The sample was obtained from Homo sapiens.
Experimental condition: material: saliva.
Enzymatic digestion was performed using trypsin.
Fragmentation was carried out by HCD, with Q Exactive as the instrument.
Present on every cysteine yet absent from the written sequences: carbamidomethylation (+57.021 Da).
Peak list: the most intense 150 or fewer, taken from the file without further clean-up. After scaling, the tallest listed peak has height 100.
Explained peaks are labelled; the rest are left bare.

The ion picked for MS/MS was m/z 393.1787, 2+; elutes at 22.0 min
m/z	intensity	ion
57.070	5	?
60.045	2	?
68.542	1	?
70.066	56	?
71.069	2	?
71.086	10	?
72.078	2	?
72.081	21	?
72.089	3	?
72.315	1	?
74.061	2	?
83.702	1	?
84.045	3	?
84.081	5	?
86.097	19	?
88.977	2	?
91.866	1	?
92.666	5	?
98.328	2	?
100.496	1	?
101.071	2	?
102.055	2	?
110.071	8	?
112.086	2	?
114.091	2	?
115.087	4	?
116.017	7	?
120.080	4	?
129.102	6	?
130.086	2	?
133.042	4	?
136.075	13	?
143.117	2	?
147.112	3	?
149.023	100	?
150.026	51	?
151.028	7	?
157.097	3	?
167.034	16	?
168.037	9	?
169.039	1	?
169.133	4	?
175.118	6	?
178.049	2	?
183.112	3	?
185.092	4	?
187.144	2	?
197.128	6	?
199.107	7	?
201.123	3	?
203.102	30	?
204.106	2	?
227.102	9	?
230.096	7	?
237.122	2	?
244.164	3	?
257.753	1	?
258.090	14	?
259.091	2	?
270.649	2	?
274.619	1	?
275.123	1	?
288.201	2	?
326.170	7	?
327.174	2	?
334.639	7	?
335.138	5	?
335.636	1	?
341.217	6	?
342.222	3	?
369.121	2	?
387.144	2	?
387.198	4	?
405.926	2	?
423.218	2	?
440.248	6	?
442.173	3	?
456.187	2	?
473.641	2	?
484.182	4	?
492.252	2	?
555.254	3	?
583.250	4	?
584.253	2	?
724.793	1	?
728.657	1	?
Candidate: no reliable match